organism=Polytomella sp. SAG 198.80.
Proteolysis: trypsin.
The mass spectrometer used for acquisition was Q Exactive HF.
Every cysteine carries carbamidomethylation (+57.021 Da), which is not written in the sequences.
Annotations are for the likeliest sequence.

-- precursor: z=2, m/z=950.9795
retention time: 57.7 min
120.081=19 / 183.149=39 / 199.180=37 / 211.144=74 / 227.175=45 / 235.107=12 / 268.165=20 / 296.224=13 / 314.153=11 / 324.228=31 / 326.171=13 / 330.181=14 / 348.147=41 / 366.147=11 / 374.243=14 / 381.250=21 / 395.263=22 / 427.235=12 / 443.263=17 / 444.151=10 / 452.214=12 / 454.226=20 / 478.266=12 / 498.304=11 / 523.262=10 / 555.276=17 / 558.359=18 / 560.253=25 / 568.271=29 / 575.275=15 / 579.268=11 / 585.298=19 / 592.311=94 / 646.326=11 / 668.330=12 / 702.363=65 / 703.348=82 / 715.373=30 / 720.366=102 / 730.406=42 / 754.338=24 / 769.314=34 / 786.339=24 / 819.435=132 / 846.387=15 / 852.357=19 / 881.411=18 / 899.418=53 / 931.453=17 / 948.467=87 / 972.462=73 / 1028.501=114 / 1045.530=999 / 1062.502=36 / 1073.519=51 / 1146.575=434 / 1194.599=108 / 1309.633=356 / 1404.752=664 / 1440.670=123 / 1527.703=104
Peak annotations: 478.27 (y3 +W[Dioxidation]LK), 720.37 (y5 +QN), 819.44 (y6 +V), 948.47 (y7 +E), 1045.53 (y8 +P), 523.26 (y8^2), 1146.58 (y9 +T), 1440.67 (y11 +MY), 1527.70 (y12 +S), 227.18 (b2 +LL), 374.24 (b3 +F), 592.31 (b5 +SM), 1309.63 (b11), 575.28 (y4-NH3), 703.35 (y5-NH3), 931.45 (y7-NH3), 1028.50 (y8-NH3), 646.33 (y10-H2O^2), 443.26 (b4-H2O), 199.18 (a2), 235.11 (int FS), 326.17 (int PEV), 366.15 (int FSM), 454.23 (int PEVQ), 568.27 (int PEVQN), 786.34 (int PEVQNW[Dioxidation]), 120.08 (F immonium)
Call: LLFSMYTPEVQNW[Dioxidation]LK
Est. probability: 90%
Modified residues: dioxidation on W13
Elemental formula: C89H133N19O25S
From protein: Isochorismatase-like domain-containing protein (PPAR00522_LOCUS15219, A0A7S0V9V2)
Residues: 87-101
Observed mass: 1899.944 Da
Order taken from the database: W13-K15